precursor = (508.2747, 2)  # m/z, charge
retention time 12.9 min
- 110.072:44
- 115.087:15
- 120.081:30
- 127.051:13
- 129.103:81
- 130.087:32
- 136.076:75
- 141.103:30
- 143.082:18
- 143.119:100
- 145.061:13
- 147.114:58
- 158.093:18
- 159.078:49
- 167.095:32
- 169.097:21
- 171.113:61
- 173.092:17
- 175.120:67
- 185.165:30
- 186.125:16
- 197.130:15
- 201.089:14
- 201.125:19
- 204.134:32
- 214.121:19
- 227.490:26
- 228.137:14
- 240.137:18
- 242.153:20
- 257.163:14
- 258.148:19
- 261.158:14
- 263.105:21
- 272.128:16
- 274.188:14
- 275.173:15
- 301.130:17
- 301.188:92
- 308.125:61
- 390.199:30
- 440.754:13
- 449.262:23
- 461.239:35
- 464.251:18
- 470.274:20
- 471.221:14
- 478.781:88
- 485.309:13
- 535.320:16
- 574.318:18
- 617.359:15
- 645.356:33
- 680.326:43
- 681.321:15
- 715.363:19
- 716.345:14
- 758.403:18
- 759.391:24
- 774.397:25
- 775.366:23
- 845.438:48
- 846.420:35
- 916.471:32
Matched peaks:
m/z 147.114: y1+ +K
m/z 390.199: y3+ +GE[Carbamidomethyl]
m/z 461.239: y4+ +A
m/z 574.318: y5+ +I
m/z 645.356: y6+ +A
m/z 774.397: y7+ +E
m/z 845.438: y8+ +A
m/z 916.471: y9+ +A
m/z 171.113: b2+ +VA
m/z 242.153: b3+ +A
m/z 129.103: y1-H2O+
m/z 130.087: y1-NH3+
m/z 143.119: a2+
Best candidate: VAAEAIAGE[Carbamidomethyl]K
Confidence: favoured, 70%

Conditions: Enzymatic digestion was performed using trypsin. Instrument used: Q Exactive HF. Fragmentation used: HCD.